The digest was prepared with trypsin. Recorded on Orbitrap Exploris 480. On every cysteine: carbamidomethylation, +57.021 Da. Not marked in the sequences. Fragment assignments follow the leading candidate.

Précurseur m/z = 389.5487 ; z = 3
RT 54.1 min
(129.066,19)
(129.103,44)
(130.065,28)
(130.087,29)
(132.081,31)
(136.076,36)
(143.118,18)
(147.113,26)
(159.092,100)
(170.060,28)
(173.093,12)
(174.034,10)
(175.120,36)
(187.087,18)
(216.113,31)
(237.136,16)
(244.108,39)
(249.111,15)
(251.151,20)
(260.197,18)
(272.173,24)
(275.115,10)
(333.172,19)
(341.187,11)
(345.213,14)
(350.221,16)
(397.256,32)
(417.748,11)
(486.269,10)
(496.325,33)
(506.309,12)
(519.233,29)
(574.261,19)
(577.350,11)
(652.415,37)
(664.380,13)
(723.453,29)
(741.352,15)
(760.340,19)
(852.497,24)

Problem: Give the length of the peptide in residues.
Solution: The peptide is 11 residues long.

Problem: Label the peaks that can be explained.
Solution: y1 = 147.113, y2 = 260.197, y3 = 397.256, y4 = 496.325, y6 = 652.415, y7 = 723.453, y8 = 852.497, b2 = 129.066, y1-H2O = 129.103, y1-NH3 = 130.087, y8-H2O^2+ = 417.748, internal VHI = 350.221, W immonium = 159.092

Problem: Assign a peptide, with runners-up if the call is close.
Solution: AGWEAGVVHIK - 0.99

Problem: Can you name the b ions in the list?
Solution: b2.

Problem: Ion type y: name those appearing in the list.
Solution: y1, y2, y3, y4, y6, y7 and y8.